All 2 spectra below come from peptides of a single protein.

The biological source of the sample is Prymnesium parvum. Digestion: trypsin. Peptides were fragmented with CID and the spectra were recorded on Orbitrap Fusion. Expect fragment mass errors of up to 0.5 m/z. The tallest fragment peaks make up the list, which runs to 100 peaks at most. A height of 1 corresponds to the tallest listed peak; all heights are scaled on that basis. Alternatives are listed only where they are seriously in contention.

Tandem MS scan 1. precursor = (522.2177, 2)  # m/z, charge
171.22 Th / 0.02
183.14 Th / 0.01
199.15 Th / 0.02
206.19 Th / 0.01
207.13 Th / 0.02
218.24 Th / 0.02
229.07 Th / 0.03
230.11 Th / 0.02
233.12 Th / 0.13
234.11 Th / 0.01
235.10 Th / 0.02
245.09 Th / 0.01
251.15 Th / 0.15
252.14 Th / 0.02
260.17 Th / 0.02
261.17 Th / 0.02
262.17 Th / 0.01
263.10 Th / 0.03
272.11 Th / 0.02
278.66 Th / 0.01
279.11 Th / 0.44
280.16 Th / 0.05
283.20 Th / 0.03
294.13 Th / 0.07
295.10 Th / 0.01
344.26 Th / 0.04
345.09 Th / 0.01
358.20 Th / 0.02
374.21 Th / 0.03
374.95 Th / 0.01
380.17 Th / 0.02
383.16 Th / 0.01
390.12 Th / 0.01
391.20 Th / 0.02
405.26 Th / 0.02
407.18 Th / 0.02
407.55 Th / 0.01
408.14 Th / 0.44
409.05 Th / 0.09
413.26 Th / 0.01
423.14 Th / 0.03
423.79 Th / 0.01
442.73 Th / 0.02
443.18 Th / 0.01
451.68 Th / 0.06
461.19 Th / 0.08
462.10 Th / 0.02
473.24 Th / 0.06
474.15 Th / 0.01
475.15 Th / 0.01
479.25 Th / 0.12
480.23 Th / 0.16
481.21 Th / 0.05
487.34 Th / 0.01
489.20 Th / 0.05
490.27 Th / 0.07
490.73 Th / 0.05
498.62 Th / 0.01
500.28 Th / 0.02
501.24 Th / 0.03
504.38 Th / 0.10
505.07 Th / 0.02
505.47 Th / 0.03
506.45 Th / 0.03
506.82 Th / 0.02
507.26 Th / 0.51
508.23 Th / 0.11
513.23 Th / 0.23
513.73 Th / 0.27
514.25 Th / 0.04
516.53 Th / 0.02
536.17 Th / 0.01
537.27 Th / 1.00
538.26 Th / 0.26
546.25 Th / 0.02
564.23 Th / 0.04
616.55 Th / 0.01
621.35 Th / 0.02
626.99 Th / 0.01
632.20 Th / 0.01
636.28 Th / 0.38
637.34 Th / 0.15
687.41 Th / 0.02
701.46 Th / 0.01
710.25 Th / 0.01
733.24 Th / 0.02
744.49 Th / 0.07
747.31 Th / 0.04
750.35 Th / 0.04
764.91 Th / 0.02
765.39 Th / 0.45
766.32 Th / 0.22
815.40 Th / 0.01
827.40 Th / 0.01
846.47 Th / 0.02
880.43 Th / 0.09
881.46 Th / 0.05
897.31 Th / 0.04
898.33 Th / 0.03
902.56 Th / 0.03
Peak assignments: 294.13 (y2); 423.14 (y3); 480.23 (y4); 537.27 (y5); 636.28 (y6); 765.39 (y7); 880.43 (y8); 279.11 (b2); 408.14 (b3); 507.26 (b4); 564.23 (b5); 750.35 (b7); 897.31 (b8); 747.31 (y7-H2O); 489.20 (b4-H2O); 251.15 (a2); 380.17 (a3); 479.25 (a4); 513.23 (p-H2O++); 409.05 (b3 13C); 481.21 (y4 13C); 508.23 (b4 13C); 538.26 (y5 13C); 637.34 (y6 13C); 766.32 (y7 13C); 881.46 (y8 13C); 898.33 (b8 13C)
Proposed sequence: YDEVGGEM[+15.9949]K
ID confidence: 0.99

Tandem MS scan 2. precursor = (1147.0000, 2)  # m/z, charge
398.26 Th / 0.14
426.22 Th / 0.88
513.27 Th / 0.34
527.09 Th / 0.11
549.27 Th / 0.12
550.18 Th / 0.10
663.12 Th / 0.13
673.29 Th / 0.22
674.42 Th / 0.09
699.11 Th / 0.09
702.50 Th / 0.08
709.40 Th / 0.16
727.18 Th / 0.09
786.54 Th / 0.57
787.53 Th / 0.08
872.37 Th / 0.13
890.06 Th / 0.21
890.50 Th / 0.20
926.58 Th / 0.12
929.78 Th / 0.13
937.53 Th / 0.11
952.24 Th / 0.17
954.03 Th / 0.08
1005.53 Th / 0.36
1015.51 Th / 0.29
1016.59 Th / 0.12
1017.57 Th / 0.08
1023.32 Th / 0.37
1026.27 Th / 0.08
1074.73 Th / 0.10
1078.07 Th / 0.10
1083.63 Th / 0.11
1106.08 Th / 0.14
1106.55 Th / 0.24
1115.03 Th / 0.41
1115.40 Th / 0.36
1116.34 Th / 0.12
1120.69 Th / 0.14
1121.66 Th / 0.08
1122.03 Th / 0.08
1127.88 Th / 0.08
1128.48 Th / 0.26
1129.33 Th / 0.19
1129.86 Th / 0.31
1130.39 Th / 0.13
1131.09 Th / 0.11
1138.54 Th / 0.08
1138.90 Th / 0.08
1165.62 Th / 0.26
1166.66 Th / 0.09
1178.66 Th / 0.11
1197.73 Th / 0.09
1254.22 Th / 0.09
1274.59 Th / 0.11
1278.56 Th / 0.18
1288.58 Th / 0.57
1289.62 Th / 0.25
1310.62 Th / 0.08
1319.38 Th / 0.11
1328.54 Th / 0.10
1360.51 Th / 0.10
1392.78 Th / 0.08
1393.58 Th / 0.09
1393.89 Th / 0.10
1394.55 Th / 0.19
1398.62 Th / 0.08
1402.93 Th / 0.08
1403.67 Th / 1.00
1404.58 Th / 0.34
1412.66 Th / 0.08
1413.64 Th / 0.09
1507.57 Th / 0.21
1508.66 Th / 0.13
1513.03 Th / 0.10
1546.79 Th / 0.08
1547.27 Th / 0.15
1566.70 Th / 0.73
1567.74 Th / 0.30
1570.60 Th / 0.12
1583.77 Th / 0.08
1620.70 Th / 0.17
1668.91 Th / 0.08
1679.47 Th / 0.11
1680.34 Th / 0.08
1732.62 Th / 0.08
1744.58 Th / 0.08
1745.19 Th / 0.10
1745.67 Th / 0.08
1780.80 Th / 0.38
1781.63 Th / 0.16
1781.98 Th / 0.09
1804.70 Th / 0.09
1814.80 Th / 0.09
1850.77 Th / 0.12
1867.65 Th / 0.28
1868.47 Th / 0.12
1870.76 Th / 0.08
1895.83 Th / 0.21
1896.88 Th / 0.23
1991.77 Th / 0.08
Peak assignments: 426.22 (y4); 673.29 (y6); 786.54 (y7); 1015.51 (y9); 1128.48 (y10); 1288.58 (y11); 1403.67 (y12); 702.50 (y12++); 1566.70 (y13); 1780.80 (y15); 1895.83 (y16); 398.26 (b3); 727.18 (b6); 890.50 (b7); 1005.53 (b8); 1165.62 (b9); 1278.56 (b10); 1392.78 (b11); 1507.57 (b12); 1620.70 (b13); 1867.65 (b15); 1991.77 (y17-NH3); 709.40 (b6-H2O); 872.37 (b7-H2O); 1850.77 (b15-NH3); 513.27 (y5 or b4); 674.42 (y6 13C); 787.53 (y7 13C); 1016.59 (y9 13C); 1129.33 (y10 13C); 1166.66 (b9 13C); 1289.62 (y11 13C); 1404.58 (y12 13C); 1508.66 (b12 13C); 1567.74 (y13 13C); 1781.63 (y15 13C); 1868.47 (b15 13C); 1896.88 (y16 13C)
Proposed sequence: M[+15.9949]HIDTLYDC[+57.0215]LNDLC[+57.0215]SPPGR
ID confidence: 0.98

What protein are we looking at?
Tr-type G domain-containing protein (AB1Y20_019518, A0AB34JRC3).

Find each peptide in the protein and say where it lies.
YDEVGGEMK (177-185), MHIDTLYDCLNDLCSPPGR (237-255).

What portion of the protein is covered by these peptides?
They account for 28 of the protein's 478 residues (6%).